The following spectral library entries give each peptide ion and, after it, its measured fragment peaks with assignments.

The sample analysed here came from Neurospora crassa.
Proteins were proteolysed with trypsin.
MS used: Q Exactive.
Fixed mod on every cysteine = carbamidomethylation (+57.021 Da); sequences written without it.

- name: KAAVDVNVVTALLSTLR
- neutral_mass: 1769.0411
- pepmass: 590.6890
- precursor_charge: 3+
# Ion m/z	abundance	label
101.07	0.12
110.07	0.27
115.09	0.07
120.08	1.00
129.10	0.26
136.08	0.42
143.12	0.12
147.11	0.10
157.13	0.12
158.09	0.09	y1-NH3
159.09	0.14
166.09	0.19
168.17	0.07
169.10	0.11
173.09	0.07
173.13	0.11
175.12	0.39	y1
183.11	0.10	b2-NH3
183.15	0.11
184.07	0.82
185.13	0.09
185.16	0.08
187.14	0.09
199.18	0.08
200.14	0.08	b2
201.12	0.17
211.14	0.08
213.12	0.15
215.14	0.06
226.12	0.38
227.18	0.07
271.18	0.07	b3
279.17	0.11
282.14	0.31
283.14	0.07
288.20	0.08	y2
339.20	0.34
368.22	0.16
389.25	0.09	y3
410.28	0.06
438.27	0.15
439.27	0.07
445.21	0.10
453.30	0.06
467.26	0.10	b5-H2O
476.28	0.43	y4
485.27	0.14	b5
490.28	0.09	b10-H2O^2
499.28	0.08	b10^2
572.38	0.10
584.34	0.14	b6
586.37	0.10
670.34	0.06
681.35	0.10	b7-NH3
698.38	0.46	b7
702.45	0.26	y6
703.45	0.09
773.49	0.20	y7
793.38	0.08
797.45	0.39	b8
874.53	0.54	y8
876.53	0.07
973.59	0.08	y9
1068.59	0.06
Match confidence: near certain, 99%

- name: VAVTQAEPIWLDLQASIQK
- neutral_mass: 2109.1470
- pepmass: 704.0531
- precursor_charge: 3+
# Ion m/z	abundance	label
101.07	0.14	imm(Q)
102.06	0.08	imm(E)
110.07	0.19
120.08	0.54
129.10	0.31	y1-H2O
130.07	0.17
130.09	0.13	y1-NH3
132.08	0.09
136.08	0.31
143.12	0.15	a2
147.11	0.20	y1
157.13	0.08
159.09	1.00	imm(W)
171.11	0.29	b2
172.11	0.12
173.13	0.08
175.12	0.20
183.15	0.22
184.07	0.20
185.13	0.11
187.09	0.09
200.10	0.08
201.12	0.29
207.11	0.11
211.14	0.15
229.12	0.14
230.11	0.15
240.13	0.08
242.15	0.23
244.17	0.17
255.15	0.10
257.16	0.12	y2-H2O
258.14	0.20	y2-NH3
272.18	0.10
275.17	0.14	y2
276.13	0.09
301.15	0.08	int. TQA
303.18	0.11
318.18	0.09
357.18	0.08	int. DLQ
361.22	0.18
382.21	0.08
388.26	0.08	y3
389.22	0.17
397.22	0.09	int. PIW
398.17	0.08
400.22	0.10	int. AVTQ
415.19	0.09
425.18	0.09
460.26	0.08
475.29	0.20	y4
546.33	0.23	y5
570.32	0.08	b6
600.30	0.11
616.30	0.26
657.36	0.12	y6-NH3
674.39	0.13	y6
699.36	0.15	b7
729.38	0.09
787.47	0.12	y7
887.48	0.08
902.49	0.28	y8
909.51	0.10	b9
1015.58	0.13	y9
Match confidence: near certain, 99%

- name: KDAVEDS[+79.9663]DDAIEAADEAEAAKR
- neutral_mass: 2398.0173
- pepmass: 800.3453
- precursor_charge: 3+
# Ion m/z	abundance	label
101.07	0.13
102.06	0.48	imm(E)
110.07	0.20
120.08	0.16
129.10	0.54
136.08	0.16
143.08	0.12	int. AA
155.08	0.15
157.13	0.11
169.10	0.11
173.09	0.19	int. EA-CO
173.13	0.11
175.12	0.96	y1
181.10	0.20
183.08	0.13	int. EA-H2O
183.15	0.11
187.07	0.16	int. DA
201.09	0.25	int. EA
215.14	0.10	int. IE-CO
217.08	0.11	int. ED-CO
226.12	0.18	b2-H2O
227.10	0.13	b2-NH3
243.13	0.22	int. IE
244.13	0.24	b2
245.08	0.19	int. ED
258.11	0.11	int. AAD
272.13	0.10	int. EAA
302.70	0.18
303.21	0.12	y2
315.17	0.10	b3
316.12	0.12	int. ADE
374.25	0.23	y3
378.70	0.17	y7-H2O^2
387.15	0.11	int. EAAD
414.24	0.21	b4
445.22	0.11	y8^2
445.29	0.56	y4
479.19	0.16	b9-H3PO4^2
480.74	0.12	y9^2
486.15	0.11
487.20	0.10
514.71	0.17	b10-H3PO4^2
526.14	0.13
543.28	0.21	b5
571.78	0.11	y11-H2O^2
574.33	0.49	y5
645.37	0.77	y6
658.30	0.14	b6
756.41	0.14	y7-H2O
774.41	0.74	y7
872.42	0.10	y8-NH3
889.44	1.00	y8
957.35	0.16
960.48	0.94	y9
1010.40	0.12
1028.42	0.76	b10-H3PO4
1031.52	0.77	y10
1055.36	0.22	b9
1126.39	0.80	b10
1141.51	0.20	b11-H3PO4
1142.53	0.26
1160.56	0.74	y11
1239.48	0.13	b11
1273.64	0.12	y12
Match confidence: near certain, 99%

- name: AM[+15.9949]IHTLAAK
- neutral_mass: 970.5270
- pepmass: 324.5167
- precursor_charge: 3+
# Ion m/z	abundance	label
101.11	0.05	imm(K)
110.07	0.70	imm(H)
112.09	0.10
115.09	0.06
116.07	0.05
120.08	0.06
127.09	0.10
129.10	1.00	y1-H2O
130.09	0.43	y1-NH3
136.08	0.12
138.05	0.34
141.10	0.04
147.11	0.39	y1
155.08	0.04	b2-CH4SO
157.13	0.13
158.09	0.12
166.06	0.10
169.13	0.05
173.13	0.05
175.12	0.62
183.15	0.06
185.06	0.06
187.15	0.06
189.12	0.05
200.14	0.04	y2-H2O
201.12	0.10	y2-NH3
202.05	0.05
203.07	0.04
215.14	0.05
218.15	0.25	y2
221.10	0.04
223.15	0.06
233.13	0.06
234.12	0.04
239.11	0.05
251.15	0.21
270.70	0.11
271.18	0.05	y3-H2O
275.21	0.04
281.67	0.05
286.15	0.05
287.18	0.04
288.20	0.26
289.18	0.20	y3
296.19	0.04
303.17	0.04
304.16	0.12
311.24	0.05
311.69	0.10	y6-H2O^2
320.69	0.10	y6^2
352.20	0.06	int. IHT
377.23	0.04	y7^2
401.29	0.22
402.29	0.04
405.23	0.10	b4-CH4SO
417.24	0.12
423.23	0.04	int. HTLA
425.26	0.09
494.27	0.05
503.32	0.13	y5
514.37	0.05
562.32	0.10
611.42	0.19
640.37	0.09	y6
Match confidence: near certain, 99%